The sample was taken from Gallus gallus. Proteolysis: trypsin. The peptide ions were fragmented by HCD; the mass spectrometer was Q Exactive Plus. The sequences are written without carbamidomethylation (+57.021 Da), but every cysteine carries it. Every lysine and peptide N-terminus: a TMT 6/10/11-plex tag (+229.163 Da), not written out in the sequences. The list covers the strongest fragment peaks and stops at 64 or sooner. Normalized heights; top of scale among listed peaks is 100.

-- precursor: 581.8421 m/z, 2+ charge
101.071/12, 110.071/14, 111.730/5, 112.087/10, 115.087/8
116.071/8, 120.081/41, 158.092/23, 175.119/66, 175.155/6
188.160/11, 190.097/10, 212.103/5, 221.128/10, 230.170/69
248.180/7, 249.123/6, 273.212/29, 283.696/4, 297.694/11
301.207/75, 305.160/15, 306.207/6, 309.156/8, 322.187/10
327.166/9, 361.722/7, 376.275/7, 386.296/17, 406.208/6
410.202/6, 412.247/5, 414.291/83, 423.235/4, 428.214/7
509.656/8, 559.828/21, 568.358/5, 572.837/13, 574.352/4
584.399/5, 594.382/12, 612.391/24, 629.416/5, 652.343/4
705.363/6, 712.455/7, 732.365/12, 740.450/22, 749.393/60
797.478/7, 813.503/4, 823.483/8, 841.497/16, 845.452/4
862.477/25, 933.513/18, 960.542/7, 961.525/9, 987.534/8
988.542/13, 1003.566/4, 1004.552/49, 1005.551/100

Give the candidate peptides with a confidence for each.
ALPTQTFR
Reliability: firm
Next best: nothing close

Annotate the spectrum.
175.12 is y(1)+, 322.19 is y(2)+, 423.24 is y(3)+, 652.34 is y(5)+, 749.39 is y(6)+, 862.48 is y(7)+, 301.21 is b(1)+, 414.29 is b(2)+, 612.39 is b(4)+, 740.45 is b(5)+, 841.50 is b(6)+, 158.09 is y(1)-NH3+, 305.16 is y(2)-NH3+, 406.21 is y(3)-NH3+, 732.37 is y(6)-NH3+, 845.45 is y(7)-NH3+, 594.38 is b(4)-H2O+, 823.48 is b(6)-H2O+, 273.21 is a(1)+, 386.30 is a(2)+, 584.40 is a(4)+, 712.46 is a(5)+, 813.50 is a(6)+, 572.84 is precursor-H2O++, 221.13 is internal TF-CO, 249.12 is internal TF, 309.16 is internal PTQ-H2O, 327.17 is internal PTQ, 428.21 is internal PTQT, 101.07 is imm. Q, 112.09 is imm. R-NH3, 120.08 is imm. F, 230.17 is tag ion